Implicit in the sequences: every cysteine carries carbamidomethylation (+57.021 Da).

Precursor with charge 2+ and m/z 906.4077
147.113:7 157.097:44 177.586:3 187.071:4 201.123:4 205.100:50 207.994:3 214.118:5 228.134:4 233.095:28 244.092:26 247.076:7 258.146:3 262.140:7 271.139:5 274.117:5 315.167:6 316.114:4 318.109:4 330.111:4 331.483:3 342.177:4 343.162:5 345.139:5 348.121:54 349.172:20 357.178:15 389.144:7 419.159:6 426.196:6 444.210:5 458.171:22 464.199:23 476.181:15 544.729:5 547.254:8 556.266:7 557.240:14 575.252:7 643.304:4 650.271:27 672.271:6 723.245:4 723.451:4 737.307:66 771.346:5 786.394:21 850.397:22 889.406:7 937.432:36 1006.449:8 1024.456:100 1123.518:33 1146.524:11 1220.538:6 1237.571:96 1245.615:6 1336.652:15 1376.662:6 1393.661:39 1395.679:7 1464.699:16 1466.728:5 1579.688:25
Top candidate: TMDAGVNVSSLSWDSDK
Confidence: firm, 99%
PTMs: none; Precursor error: -1.9 ppm; Share of listed intensity explained: 83%; Bonds covered: 15 of 16; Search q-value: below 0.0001; Species: Bdellovibrio bacteriovorus; Neutral mass: 1810.801 Da; Residues whose order the peaks leave open: T1-M2
Marked peaks: 147.113 is y1, 157.097 is int(GV), 187.071 is int(DA), 201.123 is int(SL), 205.100 is a2, 214.118 is int(VN), 228.134 is int(AGV), 233.095 is b2, 244.092 is int(DAG), 247.076 is int(MD), 262.140 is y2, 271.139 is int(GVN), 274.117 is int(SW), 318.109 is int(MDA), 330.111 is b3-H2O, 342.177 is int(AGVN), 343.162 is int(DAGV), 348.121 is b3, 349.172 is y3, 389.144 is int(SWD), 419.159 is b4, 458.171 is b5-H2O, 464.199 is y4, 476.181 is b5, 547.254 is a6, 557.240 is b6-H2O, 575.252 is b6, 650.271 is y5, 672.271 is b7-NH3, 737.307 is y6, 850.397 is y7, 937.432 is y8, 1006.449 is y9-H2O, 1024.456 is y9, 1123.518 is y10, 1220.538 is y11-NH3, 1237.571 is y11, 1336.652 is y12, 1393.661 is y13, 1464.699 is y14

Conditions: Experimental condition: organism: Bdellovibrio bacteriovorus; material: cells; extract: whole cell extract; method: Q Exactive, HCD, 120 min gradient. Peptides were generated by digestion with trypsin. The peptide ions were fragmented by HCD.